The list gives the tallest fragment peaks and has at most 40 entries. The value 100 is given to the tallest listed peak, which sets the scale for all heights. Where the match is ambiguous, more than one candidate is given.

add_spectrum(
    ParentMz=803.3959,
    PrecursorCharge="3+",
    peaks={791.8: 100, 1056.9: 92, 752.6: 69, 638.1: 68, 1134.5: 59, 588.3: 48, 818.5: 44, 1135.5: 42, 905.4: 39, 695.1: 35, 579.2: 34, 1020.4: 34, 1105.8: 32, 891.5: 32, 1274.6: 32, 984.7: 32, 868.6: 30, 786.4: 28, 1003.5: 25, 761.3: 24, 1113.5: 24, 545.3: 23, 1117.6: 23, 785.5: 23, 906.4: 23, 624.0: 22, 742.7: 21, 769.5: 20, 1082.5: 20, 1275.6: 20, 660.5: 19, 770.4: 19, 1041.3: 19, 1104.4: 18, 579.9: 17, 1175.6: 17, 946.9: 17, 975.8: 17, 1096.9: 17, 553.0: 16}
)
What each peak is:
- b13^2+ or y15^2+, 752.6
- b11^2+, 638.1
- y11, 1134.5
- b10^2+, 588.3
- y8, 818.5
- y11 iso1, 1135.5
- y9, 905.4
- b12^2+, 695.1
- y10, 1020.4
- y20^2+, 1105.8
- b11, 1274.6
- y18^2+, 984.7
- b8, 1003.5
- y7, 761.3
- y5, 545.3
- b21^2+, 1117.6
- y9 iso1, 906.4
- b11 iso1, 1275.6
- y6, 660.5
- y19^2+, 1041.3
- b9, 1104.4
- b10, 1175.6
- b9^2+, 553.0
What it could be:
1. TPEIYYHVTAVNDSGTDTAVVR - 0.99
Mods: none
Formula: C105H162N28O37
Error: +0.1 ppm
Matched intensity: 59%
Bond coverage: 14 of 21
Residues whose order the peaks leave open: T1-P2, Y5-V8, T18-V21

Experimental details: The study's record names Bathymodiolus thermophilus and Bathymodiolus azoricus. Sample details: material: gill tissue. The digest was prepared with trypsin. The fragment scans are low resolution (about ±0.5 m/z).